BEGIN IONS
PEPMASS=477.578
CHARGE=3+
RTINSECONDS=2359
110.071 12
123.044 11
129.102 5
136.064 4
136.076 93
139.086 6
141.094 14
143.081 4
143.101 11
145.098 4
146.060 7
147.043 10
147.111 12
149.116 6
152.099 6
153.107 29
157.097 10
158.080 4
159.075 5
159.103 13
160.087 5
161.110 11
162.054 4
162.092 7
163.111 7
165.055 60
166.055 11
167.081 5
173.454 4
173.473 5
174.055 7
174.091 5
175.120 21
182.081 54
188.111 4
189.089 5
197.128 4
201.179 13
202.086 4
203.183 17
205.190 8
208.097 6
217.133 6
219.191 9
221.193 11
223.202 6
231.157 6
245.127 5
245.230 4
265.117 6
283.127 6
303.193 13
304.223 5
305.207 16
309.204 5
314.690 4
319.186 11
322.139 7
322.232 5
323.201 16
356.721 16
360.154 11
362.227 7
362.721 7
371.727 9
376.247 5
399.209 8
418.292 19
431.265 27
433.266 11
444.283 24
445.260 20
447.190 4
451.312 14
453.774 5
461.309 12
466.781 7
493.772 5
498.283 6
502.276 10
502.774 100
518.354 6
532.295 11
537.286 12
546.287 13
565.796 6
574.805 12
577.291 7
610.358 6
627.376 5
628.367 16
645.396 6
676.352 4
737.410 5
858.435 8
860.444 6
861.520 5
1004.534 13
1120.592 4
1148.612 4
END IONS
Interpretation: [+304.2054]-RPSPFDSGTY [99%]
Mods: an iTRAQ 8-plex tag on the N-terminus
Calculated monoisotopic mass: 1429.7144 Da
Intensity explained: 39%
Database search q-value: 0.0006
Residues the ladder does not order: P2-S3
Identified fragments: {"y1": 182.081, "y2": 283.127, "b1": 461.309, "b1++": 231.157, "b3": 645.396, "b3++": 323.201, "b4++": 371.727, "b5++": 445.260, "b6": 1004.534, "b6++": 502.774, "b7++": 546.287, "b8": 1148.612, "b8++": 574.805, "y2-H2O": 265.117, "y3-H2O": 322.139, "b3-H2O": 627.376, "b3-NH3": 628.367, "b3-NH3++": 314.690, "b4-H2O++": 362.721, "b6-H2O++": 493.772, "b7-H2O++": 537.286, "b8-H2O++": 565.796, "a8": 1120.592, "PFD internal": 360.154, "immonium Y": 136.076}

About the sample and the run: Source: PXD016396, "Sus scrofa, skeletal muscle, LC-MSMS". The sample under study is from Sus scrofa domesticus. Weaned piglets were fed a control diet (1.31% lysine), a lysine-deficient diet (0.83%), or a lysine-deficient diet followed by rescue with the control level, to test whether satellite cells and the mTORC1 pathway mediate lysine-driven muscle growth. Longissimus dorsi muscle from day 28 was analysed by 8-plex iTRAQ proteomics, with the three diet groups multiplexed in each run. Sample conditions: run type: fraction series; strain: Duroc x Landrace x Large White crossbred; material: longissimus dorsi skeletal muscle; multiplexed diets: control (1.31% lysine), lysine deficiency (0.83% lysine), lysine rescue, pooled reference; fraction: 14. The enzyme used for digestion was trypsin. MS instrument: Orbitrap Fusion | fragmentation: HCD.